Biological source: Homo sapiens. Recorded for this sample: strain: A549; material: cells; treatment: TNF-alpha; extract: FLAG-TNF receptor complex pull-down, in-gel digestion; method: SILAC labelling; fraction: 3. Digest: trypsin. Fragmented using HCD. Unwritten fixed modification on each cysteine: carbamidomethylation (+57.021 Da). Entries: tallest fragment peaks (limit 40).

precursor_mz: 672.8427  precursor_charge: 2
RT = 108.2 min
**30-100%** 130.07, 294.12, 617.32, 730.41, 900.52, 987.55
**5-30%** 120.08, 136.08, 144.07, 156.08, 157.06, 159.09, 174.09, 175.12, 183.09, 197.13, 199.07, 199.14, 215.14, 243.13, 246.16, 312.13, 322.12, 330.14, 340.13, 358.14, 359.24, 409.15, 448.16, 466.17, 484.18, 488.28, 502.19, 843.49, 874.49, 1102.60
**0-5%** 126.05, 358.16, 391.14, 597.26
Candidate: (ac)-EWSGLLEELAR, probability 99%
Theoretical neutral mass: 1343.6721 Da
Explained intensity: 61%
Cleavages seen: 9 of 10
Source protein: ATP-dependent 6-phosphofructokinase, platelet type (PFKP, Q01813)
Protein positions: 140-150
Protein's organism: Homo sapiens
Observed mass: 1343.671 Da
Fragment annotation: {"a1": 144.07, "immonium W": 159.09, "y1": 175.12, "int. LE-CO": 215.14, "int. LE": 243.13, "y2": 246.16, "a2": 330.14, "b2-H2O": 340.13, "b2": 358.14, "y3": 359.24, "b4-H2O": 484.18, "y4": 488.28, "b4": 502.19, "b5-H2O": 597.26, "y5": 617.32, "y6": 730.41, "y7": 843.49, "y8": 900.52, "y9": 987.55}